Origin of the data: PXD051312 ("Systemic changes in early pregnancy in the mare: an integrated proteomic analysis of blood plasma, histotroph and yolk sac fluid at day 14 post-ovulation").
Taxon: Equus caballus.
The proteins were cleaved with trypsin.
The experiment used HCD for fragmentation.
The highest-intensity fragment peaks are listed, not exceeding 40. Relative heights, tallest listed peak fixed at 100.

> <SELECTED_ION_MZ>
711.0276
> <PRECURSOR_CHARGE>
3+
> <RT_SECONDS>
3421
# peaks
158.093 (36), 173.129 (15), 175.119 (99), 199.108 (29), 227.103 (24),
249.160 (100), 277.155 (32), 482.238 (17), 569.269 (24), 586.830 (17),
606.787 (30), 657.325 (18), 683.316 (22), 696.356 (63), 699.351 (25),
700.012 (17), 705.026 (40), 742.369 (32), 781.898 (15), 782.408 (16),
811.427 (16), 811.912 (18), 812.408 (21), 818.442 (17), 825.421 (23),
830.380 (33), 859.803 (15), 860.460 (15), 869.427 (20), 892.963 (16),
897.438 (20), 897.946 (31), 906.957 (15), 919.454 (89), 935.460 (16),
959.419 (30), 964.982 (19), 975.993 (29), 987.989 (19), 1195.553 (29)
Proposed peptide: YLTNRGLTPREFNSYGSR (confidence 0.99)
PTMs: none
Formula: C93H143N29O29
Calculated monoisotopic mass: 2130.0606 Da
Precursor error: +0.2 ppm
Explained intensity: 76%
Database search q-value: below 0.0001
Protein: Cytoplasmic aconitate hydratase (ACO1, A0A9L0STE1)
Position in protein: 812-829
Order not fixed by the main ion series: Y1-L2, T3-R5, G6-L7, P9-R10
Peak assignments: y1-NH3+ 158.09 | y1+ 175.12 | int(TP) 199.11 | a2+ 249.16 | b2+ 277.16 | y4+ 482.24 | y5+ 569.27 | b10++ 586.83 | y10++ 606.79 | y11++ 657.33 | y6+ 683.32 | p-H2O+++ 705.03 | y13++ 742.37 | b13++ 781.90 | y14-H2O++ 811.43 | y14-NH3++ 811.91 | y14-NH3++ iso1 812.41 | b7+ 818.44 | b14++ 825.42 | y7+ 830.38 | b15-H2O++ 897.95 | b15++ 906.96 | y16-NH3++ 919.45 | b16++ 935.46 | y8+ 959.42 | y17-NH3++ 975.99 | y10-NH3+ 1195.55